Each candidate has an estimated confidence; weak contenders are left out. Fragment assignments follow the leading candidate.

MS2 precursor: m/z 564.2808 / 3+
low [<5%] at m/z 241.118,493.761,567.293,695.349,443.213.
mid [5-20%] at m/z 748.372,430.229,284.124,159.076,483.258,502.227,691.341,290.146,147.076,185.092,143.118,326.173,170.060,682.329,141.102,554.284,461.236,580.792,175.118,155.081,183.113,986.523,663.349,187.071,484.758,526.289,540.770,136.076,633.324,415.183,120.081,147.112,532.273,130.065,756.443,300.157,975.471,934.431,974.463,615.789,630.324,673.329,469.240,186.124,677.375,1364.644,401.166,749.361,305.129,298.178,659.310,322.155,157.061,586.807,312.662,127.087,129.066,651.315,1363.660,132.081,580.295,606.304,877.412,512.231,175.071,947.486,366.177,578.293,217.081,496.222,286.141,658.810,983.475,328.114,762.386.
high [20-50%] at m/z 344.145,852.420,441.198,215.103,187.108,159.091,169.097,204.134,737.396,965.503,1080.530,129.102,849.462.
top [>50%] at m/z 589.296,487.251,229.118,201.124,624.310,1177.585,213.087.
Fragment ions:
589.296,y11++
487.251,y5
229.118,internal-DI
201.124,internal-DI-CO
624.310,y6
1177.585,y11
213.087,internal-PD
344.145,internal-DID
852.420,y8
441.198,internal-PDID
215.103,b2
187.108,a2
169.097,internal-AP
204.134,y2
737.396,y7
965.503,y9
1080.530,y10
129.102,y1-H2O
430.229,y4
284.124,internal-DAP
159.076,internal-DA-CO
483.258,y9++
691.341,internal-PDIDIH
185.092,internal-PD-CO
326.173,internal-PDI
682.329,y13++
141.102,internal-AP-CO
554.284,internal-PDIDI
155.081,internal-GP
187.071,internal-DA
540.770,y10++
415.183,internal-DIDA
147.112,y1
300.157,internal-IDA
673.329,y13-H2O++
469.240,y5-H2O
186.124,y2-H2O
312.662,y6++
127.087,internal-GP-CO
1363.660,y13
580.295,y11-H2O++
606.304,y6-H2O
947.486,y9-H2O
366.177,internal-DIH
443.213,b4
Proposed peptide: VDIDAPDIDIHGPEGK
Confidence: almost certain, 99%
PTMs: none
Molecular formula: C73H115N19O27
Error: -0.2 ppm
Share of listed intensity explained: 70%
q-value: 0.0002
Measured neutral mass: 1689.821 Da
Order not fixed by the main ion series: V1-D2, P13-E14

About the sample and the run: The sample derives from Sus scrofa domesticus. Experimental condition: material: decellularized heart extracellular matrix hydrogel. Cleavage enzyme: trypsin. Mass spectrometer Q Exactive HF, fragmentation HCD.